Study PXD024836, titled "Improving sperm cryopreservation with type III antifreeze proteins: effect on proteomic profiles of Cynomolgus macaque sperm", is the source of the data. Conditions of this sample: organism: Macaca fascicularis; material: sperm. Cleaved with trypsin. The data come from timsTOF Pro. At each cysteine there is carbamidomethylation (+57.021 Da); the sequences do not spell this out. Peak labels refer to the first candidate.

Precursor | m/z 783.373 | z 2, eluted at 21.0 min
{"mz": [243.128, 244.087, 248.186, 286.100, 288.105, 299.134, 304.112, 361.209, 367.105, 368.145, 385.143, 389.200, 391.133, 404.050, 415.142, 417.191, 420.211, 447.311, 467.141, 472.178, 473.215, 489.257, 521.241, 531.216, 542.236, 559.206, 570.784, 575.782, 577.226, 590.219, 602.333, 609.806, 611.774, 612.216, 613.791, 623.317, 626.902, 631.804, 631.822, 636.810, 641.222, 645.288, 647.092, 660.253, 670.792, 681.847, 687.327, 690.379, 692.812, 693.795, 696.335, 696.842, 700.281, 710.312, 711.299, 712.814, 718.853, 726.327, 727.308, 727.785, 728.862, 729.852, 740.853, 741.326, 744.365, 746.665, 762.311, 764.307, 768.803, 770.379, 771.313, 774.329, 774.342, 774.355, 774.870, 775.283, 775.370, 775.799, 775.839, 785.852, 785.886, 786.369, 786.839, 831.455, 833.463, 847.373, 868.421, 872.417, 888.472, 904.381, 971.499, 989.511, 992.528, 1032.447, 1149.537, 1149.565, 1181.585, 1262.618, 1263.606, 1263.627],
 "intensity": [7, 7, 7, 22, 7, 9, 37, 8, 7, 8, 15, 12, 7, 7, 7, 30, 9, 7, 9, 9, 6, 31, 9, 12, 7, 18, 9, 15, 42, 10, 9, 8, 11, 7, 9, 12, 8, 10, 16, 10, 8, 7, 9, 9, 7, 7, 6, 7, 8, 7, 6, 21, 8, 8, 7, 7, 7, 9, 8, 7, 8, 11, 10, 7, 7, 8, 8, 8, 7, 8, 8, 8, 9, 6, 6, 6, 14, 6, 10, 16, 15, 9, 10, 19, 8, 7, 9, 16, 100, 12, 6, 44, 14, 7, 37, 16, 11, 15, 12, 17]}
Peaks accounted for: b3-H2O 286.100, b3 304.112, y3 361.209, a4 389.200, b4 417.191, y4 489.257, b5-H2O 559.206, b5 577.226, y11-NH3²⁺ 623.317, y11²⁺ 631.822, b6-H2O 660.253, y12-H2O²⁺ 687.327, y12²⁺ 696.335, p-H2O²⁺ 774.355, p-NH3²⁺ 774.870, y7 831.455, y8 888.472, y9-H2O 971.499, y9 989.511, y10 1149.565, y11 1262.618, y11 iso1 1263.627
Proposed peptide: SSELCTGTQLQDVK, 0.99
Mods: only the fixed ones | Formula: C63H108N18O26S | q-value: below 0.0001 | Residues whose order the peaks leave open: T8-L10, D12-K14